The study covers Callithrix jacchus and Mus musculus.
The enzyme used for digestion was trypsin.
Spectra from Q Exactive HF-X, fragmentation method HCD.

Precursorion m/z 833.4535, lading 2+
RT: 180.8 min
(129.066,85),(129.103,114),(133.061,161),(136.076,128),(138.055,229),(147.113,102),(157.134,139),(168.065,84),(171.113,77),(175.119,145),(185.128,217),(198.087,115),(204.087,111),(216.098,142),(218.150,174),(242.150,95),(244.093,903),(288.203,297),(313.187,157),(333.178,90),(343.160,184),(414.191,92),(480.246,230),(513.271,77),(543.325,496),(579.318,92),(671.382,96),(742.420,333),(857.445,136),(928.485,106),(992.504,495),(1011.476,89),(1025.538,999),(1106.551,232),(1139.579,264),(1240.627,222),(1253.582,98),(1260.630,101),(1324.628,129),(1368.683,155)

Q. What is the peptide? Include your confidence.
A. {"ALIGATNPADAQPGTIR": 0.99}

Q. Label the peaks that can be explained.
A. 129.066 = internal GA | 157.134 = a2 | 171.113 = internal IG | 175.119 = y1 | 185.128 = b2 | 198.087 = internal TN-H2O | 216.098 = internal TN | 242.150 = internal IGA | 288.203 = y2 | 513.271 = y10^2 | 543.325 = y5 | 671.382 = y6 | 742.420 = y7 | 857.445 = y8 | 928.485 = y9 | 1025.538 = y10 | 1106.551 = b12-NH3 | 1139.579 = y11 | 1240.627 = y12 | 1260.630 = b14-NH3 | 1368.683 = y14

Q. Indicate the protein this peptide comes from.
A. Nucleoside diphosphate kinase (NME3, F7FUB6, Callithrix jacchus), residues 106 to 122.